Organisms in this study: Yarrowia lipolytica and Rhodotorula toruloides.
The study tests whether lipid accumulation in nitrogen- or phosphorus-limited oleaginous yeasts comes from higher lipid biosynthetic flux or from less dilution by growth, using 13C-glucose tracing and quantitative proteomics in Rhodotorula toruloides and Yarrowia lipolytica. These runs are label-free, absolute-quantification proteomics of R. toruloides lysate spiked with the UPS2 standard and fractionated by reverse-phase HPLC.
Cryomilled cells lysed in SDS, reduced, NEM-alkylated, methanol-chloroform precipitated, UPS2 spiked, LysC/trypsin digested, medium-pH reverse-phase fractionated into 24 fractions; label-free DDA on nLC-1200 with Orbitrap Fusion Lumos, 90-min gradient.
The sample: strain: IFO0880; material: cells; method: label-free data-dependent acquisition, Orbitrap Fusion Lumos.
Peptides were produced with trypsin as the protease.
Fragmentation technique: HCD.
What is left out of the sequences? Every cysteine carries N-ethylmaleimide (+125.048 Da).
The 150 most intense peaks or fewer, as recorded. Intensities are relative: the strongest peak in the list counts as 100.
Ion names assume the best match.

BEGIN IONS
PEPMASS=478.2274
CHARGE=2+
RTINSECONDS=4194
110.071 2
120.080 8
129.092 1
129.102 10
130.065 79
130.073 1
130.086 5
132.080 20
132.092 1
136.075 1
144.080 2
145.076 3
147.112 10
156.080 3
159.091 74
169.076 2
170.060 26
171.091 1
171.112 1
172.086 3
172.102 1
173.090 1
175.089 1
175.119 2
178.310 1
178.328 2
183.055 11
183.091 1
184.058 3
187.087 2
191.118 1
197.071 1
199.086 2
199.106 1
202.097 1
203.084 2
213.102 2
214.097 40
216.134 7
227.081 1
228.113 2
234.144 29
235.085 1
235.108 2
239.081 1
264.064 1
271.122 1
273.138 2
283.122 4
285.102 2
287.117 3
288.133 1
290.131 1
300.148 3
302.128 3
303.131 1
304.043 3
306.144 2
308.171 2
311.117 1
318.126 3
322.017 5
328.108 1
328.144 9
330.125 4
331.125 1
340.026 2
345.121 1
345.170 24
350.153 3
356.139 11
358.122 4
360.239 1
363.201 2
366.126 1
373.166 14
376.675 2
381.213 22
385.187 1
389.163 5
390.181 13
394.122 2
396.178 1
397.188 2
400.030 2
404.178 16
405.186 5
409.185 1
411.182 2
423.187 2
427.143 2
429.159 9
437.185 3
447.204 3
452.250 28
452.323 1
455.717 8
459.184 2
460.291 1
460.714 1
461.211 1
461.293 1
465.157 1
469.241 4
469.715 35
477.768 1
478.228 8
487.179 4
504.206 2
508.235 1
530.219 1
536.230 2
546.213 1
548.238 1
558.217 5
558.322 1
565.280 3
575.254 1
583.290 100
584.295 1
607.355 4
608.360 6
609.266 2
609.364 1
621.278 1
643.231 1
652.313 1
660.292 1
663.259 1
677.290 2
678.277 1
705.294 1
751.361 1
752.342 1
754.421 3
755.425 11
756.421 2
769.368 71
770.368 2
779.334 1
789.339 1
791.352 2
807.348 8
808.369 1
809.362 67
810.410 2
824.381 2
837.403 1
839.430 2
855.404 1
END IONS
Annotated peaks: y1 +K = 147.112 | y2 +S = 234.144 | y3 +F = 381.213 | y4 +A = 452.250 | y5 +M = 583.290 | y6 +W = 769.368 | y6++ = 385.187 | b2 +WW = 373.166 | b3 +M = 504.206 | y1-H2O = 129.102 | y1-NH3 = 130.086 | y2-H2O = 216.134 | y3-H2O = 363.201 | y5-H2O = 565.280 | y6-H2O = 751.361 | y6-NH3 = 752.342 | y6-NH3++ = 376.675 | a2 = 345.170 | p-NH3++ = 469.715 | p++ = 478.228 | MA-CO internal = 175.089 | MA internal = 203.084 | FS internal = 235.108 | AFS-H2O internal = 288.133 | WM-CO internal = 290.131 | AFS internal = 306.144 | WM internal = 318.126 | MAF internal = 350.153 | WMA internal = 389.163 | MAFS internal = 437.185 | WMAF internal = 536.230 | F immonium = 120.080 | W immonium = 159.091 | y5 M+1 = 584.295 | y6 M+1 = 770.368
Ranked matches:
1. WWMAFSK (confidence 99%)
Chemical formula: C48H62N10O9S | Explained intensity: 49% | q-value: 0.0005 | Observed mass: 954.440 Da